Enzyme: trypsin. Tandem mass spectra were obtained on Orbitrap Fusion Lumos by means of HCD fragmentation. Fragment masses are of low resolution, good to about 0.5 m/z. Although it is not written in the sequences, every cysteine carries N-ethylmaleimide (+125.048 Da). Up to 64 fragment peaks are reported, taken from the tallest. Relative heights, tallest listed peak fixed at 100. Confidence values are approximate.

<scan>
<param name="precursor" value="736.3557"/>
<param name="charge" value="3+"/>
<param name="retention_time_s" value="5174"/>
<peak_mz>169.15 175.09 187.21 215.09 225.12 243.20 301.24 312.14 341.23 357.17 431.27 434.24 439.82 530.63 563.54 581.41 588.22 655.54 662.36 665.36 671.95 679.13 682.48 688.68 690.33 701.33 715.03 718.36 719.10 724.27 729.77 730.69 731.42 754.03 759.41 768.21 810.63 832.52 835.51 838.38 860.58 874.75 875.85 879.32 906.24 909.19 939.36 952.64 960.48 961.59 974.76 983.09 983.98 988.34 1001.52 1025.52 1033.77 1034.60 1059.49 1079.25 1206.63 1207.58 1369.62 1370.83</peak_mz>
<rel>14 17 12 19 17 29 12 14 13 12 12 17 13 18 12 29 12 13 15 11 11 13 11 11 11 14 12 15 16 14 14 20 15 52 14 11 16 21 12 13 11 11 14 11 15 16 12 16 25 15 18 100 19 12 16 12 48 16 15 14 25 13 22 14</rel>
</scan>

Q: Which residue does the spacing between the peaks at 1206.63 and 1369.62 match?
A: The match is tyrosine (Y): gap 162.99, residue mass 163.06.

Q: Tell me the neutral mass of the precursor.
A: 2206.045 Da, i.e. (m/z − 1.00728) × 3.

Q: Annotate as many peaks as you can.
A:
y1 +R	175.09
y4 +TSA	434.24
y5 +F	581.41
y6 +H	718.36
y7 +N	832.52
y8 +Q	960.48
y9 +V	1059.49
y9^2+	530.63
y10 +F	1206.63
y11 +Y	1369.62
y12^2+ +H	754.03
y13^2+ +L	810.63
y15^2+ +EE	939.36
y16^2+ +S	983.09
y17^2+ +T	1033.77
b2 +[Acetyl]-VT	243.20
b5 +SEE	588.22
b6 +L	701.33
b7 +H	838.38
b8 +Y	1001.52
b11^2+ +FVQ	688.68
b2-H2O	225.12
b3-H2O	312.14
a2	215.09
a4	431.27
parent-H2O^3+	730.69
y8 M+1	961.59
y10 M+1	1207.58

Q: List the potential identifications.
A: [Acetyl]-VTSEELHYFVQNHFTSAR
Estimated probability: 85%
Competing matches: none of these 15%

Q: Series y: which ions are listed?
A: y1, y4, y5, y6, y7, y8, y9, y10, y11, y12, y13, y15, y16 and y17.

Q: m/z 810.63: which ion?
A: The peak at m/z 810.63 is y13^2+: the last 13 residues (LHYFVQNHFTSAR), charge 2+.

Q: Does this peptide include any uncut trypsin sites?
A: The peptide contains none.

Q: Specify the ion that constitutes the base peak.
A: The peak at m/z 983.09 is the ion y16^2+, which here means the last 16 residues (SEELHYFVQNHFTSAR), charge 2+.